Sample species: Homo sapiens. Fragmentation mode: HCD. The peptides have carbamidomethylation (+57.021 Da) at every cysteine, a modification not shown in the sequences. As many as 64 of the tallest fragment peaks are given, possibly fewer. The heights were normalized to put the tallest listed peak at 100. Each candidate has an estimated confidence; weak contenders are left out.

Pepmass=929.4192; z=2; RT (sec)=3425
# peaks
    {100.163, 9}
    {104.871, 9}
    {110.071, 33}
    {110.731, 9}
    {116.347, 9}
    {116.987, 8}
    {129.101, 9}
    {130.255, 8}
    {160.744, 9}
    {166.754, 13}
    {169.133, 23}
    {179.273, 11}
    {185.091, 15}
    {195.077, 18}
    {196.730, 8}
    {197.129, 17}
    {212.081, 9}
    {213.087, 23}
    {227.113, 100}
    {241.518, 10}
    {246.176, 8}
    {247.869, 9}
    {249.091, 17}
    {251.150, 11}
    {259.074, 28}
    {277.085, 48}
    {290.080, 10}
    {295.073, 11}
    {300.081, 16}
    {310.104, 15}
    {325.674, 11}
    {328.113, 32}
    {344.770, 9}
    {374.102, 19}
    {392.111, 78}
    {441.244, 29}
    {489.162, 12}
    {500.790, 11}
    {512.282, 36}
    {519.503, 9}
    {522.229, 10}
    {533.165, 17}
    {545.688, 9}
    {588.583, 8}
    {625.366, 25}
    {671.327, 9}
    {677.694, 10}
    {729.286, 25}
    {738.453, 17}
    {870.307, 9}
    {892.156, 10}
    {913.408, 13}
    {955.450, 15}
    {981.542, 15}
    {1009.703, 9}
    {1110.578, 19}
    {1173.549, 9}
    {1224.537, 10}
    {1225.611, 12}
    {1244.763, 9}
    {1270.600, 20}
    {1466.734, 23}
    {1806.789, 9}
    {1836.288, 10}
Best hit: M[Oxidation]EDPVCENEILATLHA
Reliability: 99%
Mods: oxidation on M1
Formula: C77H124N20O29S2
Calculated mass: 1856.8285 Da
Precursor neutral mass: 1856.824 Da
Order taken from the database: M1-E2, N8-E9, T13-L14, H15-A16
Ion assignments: 110.071: immonium H | 169.133: int PV-CO | 197.129: int PV | 213.087: b2-CH4SO | 227.113: y2 | 249.091: a2 | 251.150: int LH | 259.074: b2-H2O | 277.085: b2 | 290.080: int CE | 328.113: b3-CH4SO | 374.102: b3-H2O | 392.111: b3 | 441.244: y4 | 489.162: b4 | 512.282: y5 | 533.165: int CENE | 625.366: y6 | 729.286: int PVCENE | 738.453: y7 | 981.542: y9 | 1110.578: y10 | 1270.600: y11 | 1466.734: y13